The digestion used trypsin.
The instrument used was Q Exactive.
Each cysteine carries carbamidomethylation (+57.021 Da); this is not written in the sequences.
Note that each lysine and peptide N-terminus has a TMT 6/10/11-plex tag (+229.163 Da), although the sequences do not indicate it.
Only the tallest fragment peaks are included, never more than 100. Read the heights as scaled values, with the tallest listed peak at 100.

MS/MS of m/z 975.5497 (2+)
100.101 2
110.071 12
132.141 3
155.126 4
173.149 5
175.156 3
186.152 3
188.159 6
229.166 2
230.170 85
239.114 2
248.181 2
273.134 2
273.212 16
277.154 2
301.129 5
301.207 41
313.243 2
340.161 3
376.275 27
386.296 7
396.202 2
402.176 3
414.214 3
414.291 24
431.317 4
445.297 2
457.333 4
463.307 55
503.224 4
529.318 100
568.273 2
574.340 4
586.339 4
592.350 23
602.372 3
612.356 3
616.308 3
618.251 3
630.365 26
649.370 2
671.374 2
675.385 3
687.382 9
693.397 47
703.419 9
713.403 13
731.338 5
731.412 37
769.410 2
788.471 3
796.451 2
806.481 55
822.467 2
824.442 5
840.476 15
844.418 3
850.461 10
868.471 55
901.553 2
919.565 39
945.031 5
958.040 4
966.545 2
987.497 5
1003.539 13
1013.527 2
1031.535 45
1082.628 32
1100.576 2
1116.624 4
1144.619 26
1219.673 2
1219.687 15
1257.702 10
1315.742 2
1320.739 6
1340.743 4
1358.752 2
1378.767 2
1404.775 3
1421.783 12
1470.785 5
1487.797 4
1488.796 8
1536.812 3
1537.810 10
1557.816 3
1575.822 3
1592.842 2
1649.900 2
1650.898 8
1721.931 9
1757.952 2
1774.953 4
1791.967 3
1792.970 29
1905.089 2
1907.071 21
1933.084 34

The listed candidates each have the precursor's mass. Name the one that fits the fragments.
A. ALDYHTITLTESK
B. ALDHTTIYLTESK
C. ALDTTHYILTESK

C; ALDTTHYILTESK.

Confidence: firm, 99%
Peak assignments: 110.071 -> immonium H | 230.170 -> intact tag | 239.114 -> int TH | 273.134 -> int HY-CO | 273.212 -> a1 | 277.154 -> int YI | 301.129 -> int HY | 301.207 -> b1 | 340.161 -> int TTH | 376.275 -> y1 | 386.296 -> a2 | 402.176 -> int THY | 414.214 -> int HYI | 414.291 -> b2 | 445.297 -> y2-H2O | 463.307 -> y2 | 503.224 -> int TTHY | 529.318 -> b3 | 574.340 -> y3-H2O | 592.350 -> y3 | 602.372 -> a4 | 612.356 -> b4-H2O | 630.365 -> b4 | 675.385 -> y4-H2O | 693.397 -> y4 | 703.419 -> a5 | 713.403 -> b5-H2O | 731.412 -> b5 | 788.471 -> y5-H2O | 806.481 -> y5 | 840.476 -> a6 | 850.461 -> b6-H2O | 868.471 -> b6 | 901.553 -> y6-H2O | 919.565 -> y6 | 966.545 -> p-H2O(2+) | 1003.539 -> a7 | 1013.527 -> b7-H2O | 1031.535 -> b7 | 1082.628 -> y7 | 1116.624 -> a8 | 1144.619 -> b8 | 1219.687 -> y8 | 1257.702 -> b9 | 1320.739 -> y9 | 1340.743 -> b10-H2O | 1358.752 -> b10 | 1421.783 -> y10 | 1487.797 -> b11 | 1536.812 -> y11 | 1649.900 -> y12